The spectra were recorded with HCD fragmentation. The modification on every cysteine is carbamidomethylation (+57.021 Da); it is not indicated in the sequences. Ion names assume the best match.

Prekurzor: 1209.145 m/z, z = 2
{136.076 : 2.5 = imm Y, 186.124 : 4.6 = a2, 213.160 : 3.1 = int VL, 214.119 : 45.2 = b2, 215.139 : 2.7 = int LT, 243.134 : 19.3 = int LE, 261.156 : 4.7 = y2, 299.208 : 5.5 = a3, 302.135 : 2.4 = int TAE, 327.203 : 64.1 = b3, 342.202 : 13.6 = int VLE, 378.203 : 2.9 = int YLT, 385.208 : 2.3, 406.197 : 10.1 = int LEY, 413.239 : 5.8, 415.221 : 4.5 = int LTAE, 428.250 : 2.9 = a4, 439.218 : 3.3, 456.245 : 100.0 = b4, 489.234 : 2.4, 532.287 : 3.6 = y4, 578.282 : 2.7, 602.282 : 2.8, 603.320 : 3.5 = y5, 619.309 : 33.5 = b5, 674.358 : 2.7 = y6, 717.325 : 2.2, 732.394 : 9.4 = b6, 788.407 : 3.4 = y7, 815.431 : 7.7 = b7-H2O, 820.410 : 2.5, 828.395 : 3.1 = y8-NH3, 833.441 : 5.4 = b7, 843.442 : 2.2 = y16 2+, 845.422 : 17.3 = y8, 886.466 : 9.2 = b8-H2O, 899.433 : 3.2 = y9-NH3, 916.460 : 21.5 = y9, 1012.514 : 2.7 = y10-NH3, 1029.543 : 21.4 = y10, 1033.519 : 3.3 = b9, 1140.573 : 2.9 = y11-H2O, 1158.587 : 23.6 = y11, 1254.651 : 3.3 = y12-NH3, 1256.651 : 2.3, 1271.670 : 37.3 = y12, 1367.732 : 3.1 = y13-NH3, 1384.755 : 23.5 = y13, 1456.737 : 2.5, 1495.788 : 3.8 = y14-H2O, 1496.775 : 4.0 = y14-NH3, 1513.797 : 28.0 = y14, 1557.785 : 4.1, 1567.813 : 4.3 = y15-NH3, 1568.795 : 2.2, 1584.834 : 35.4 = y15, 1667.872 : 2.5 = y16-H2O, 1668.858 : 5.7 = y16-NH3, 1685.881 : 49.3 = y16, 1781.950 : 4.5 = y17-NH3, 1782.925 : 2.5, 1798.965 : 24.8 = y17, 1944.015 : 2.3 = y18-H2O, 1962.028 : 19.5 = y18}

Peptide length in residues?
Residue count: 22.

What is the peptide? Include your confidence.
1. (+43.01)-AVLEYLTAEILELAGNAARDNK 90%

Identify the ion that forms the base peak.
The peak at m/z 456.245 is b4: the first 4 residues (AVLE), charge 1+.

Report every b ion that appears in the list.
b2, b3, b4, b5, b6, b7 and b9.